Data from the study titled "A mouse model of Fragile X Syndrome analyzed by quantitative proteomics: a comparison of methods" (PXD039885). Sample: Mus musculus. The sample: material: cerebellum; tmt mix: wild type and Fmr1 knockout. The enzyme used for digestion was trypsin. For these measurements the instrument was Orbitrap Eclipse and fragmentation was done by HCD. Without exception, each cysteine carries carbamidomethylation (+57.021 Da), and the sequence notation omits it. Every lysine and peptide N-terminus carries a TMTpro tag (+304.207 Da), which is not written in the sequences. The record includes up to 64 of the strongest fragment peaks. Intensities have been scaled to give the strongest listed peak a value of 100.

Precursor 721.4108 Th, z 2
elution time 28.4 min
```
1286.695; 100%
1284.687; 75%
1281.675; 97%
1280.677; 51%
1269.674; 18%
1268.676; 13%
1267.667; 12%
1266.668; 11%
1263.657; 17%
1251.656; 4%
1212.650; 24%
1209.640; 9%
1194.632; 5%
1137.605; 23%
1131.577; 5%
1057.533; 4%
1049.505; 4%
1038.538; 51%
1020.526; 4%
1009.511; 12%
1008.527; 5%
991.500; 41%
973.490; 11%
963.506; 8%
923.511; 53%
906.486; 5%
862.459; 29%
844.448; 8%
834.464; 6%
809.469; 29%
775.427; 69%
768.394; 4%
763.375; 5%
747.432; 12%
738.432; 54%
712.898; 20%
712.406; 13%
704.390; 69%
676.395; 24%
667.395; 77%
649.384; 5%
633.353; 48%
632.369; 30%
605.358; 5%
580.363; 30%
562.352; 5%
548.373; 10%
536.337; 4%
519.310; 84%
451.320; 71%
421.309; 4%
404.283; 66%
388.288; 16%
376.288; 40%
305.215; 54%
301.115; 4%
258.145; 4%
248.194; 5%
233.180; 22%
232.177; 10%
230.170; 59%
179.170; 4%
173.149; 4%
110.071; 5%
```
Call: VDNAASEK - 99%
Molecular formula: C49[13C]14H106N12[15N]4O21; Calculated monoisotopic mass: 1440.8070 Da; Precursor error: +0.1 ppm; Explained intensity: 60%; Bonds covered: 7 of 7; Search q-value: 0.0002; Residues the ladder does not order: none
Assignments: 301.115 int(DNA) | 305.215 whole tag | 376.288 a(1)+ | 404.283 b(1)+ | 451.320 y(1)+ | 519.310 b(2)+ | 562.352 y(2)-H2O+ | 580.363 y(2)+ | 605.358 a(3)+ | 633.353 b(3)+ | 649.384 y(3)-H2O+ | 667.395 y(3)+ | 676.395 a(4)+ | 704.390 b(4)+ | 712.406 precursor-H2O++ | 712.898 precursor-NH3++ | 738.432 y(4)+ | 747.432 a(5)+ | 775.427 b(5)+ | 809.469 y(5)+ | 834.464 a(6)+ | 844.448 b(6)-H2O+ | 862.459 b(6)+ | 906.486 y(6)-NH3+ | 923.511 y(6)+ | 963.506 a(7)+ | 973.490 b(7)-H2O+ | 991.500 b(7)+ | 1020.526 y(7)-H2O+ | 1038.538 y(7)+